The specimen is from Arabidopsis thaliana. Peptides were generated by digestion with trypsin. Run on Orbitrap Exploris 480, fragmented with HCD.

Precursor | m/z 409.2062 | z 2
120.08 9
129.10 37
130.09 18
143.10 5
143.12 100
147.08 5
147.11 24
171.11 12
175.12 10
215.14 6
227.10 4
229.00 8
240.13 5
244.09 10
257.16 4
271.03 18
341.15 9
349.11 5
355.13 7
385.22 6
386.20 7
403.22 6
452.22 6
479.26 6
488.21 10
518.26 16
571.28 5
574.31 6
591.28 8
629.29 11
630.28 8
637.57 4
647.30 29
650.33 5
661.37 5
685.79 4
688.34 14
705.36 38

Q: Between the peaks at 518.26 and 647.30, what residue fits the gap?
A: The difference is 129.04, which corresponds to glutamate (E), residue mass 129.04.

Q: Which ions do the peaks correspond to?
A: 147.11 -> y1 +K; 518.26 -> y4 +DQQ; 647.30 -> y5 +E; 171.11 -> b2 +GL; 129.10 -> y1-H2O; 130.09 -> y1-NH3; 257.16 -> y2-H2O; 385.22 -> y3-H2O; 386.20 -> y3-NH3; 629.29 -> y5-H2O; 143.12 -> a2; 244.09 -> internal DQ

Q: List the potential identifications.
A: GLEDQQK [fairly confident]

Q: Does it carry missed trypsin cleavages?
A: No, none.

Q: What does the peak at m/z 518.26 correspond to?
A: The peak at m/z 518.26 belongs to y4, i.e. the last 4 residues (DQQK), charge 1+.

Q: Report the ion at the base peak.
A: The signal at m/z 143.12 is annotated a2: the first 2 residues (GL), charge 1+, minus CO.

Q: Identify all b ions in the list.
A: b2.